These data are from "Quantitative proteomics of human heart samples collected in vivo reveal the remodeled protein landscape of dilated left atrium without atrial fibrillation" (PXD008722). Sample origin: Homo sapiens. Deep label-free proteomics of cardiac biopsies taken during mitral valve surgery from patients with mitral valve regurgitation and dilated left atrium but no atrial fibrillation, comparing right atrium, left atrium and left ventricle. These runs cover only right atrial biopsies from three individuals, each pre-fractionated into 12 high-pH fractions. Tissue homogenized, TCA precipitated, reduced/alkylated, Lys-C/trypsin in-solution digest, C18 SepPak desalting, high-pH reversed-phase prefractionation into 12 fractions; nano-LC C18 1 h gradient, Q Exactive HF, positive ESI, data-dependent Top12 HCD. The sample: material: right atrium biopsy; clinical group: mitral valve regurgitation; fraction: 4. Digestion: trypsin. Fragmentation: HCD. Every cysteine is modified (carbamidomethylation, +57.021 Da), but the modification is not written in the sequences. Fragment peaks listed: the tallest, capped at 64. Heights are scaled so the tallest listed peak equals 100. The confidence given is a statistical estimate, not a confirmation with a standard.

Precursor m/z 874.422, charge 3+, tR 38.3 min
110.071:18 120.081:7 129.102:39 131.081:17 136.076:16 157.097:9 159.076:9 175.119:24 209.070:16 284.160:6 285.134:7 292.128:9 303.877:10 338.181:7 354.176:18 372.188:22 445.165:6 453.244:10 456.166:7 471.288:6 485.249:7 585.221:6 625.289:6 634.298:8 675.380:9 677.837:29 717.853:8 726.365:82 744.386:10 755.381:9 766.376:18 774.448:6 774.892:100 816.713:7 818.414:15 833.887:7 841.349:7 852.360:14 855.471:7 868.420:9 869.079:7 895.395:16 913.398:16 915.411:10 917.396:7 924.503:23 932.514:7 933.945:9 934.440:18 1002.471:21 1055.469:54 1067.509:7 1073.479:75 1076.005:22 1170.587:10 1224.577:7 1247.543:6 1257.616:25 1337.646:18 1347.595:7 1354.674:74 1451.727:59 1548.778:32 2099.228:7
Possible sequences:
1. GVNTVFHCASPPPSSNNKELFYR: confident
PTMs: only the fixed ones; Bonds covered: 16 of 22; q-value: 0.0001
What each peak is: 110.071 (imm. H), 120.081 (imm. F), 129.102 (a2), 131.081 (internal AS-CO), 136.076 (imm. Y), 157.097 (b2), 159.076 (internal AS), 175.119 (y1), 285.134 (internal FH), 338.181 (y2), 354.176 (b4-H2O), 372.188 (b4), 445.165 (internal FHC), 453.244 (b5-H2O), 456.166 (internal HCAS), 485.249 (y3), 625.289 (b12-H2O++), 634.298 (b12++), 677.837 (y11++), 717.853 (y12-NH3++), 726.365 (y12++), 755.381 (b7), 766.376 (y13-NH3++), 774.892 (y13++), 818.414 (y14++), 855.471 (y6), 868.420 (precursor-H2O+++), 915.411 (b8), 933.945 (y16++), 934.440 (y16++ M+1), 1002.471 (y17++), 1055.469 (b10-H2O), 1073.479 (b10), 1076.005 (y18++), 1170.587 (y9), 1224.577 (y21-NH3++), 1257.616 (y10), 1337.646 (y11-NH3), 1354.674 (y11), 1451.727 (y12), 1548.778 (y13)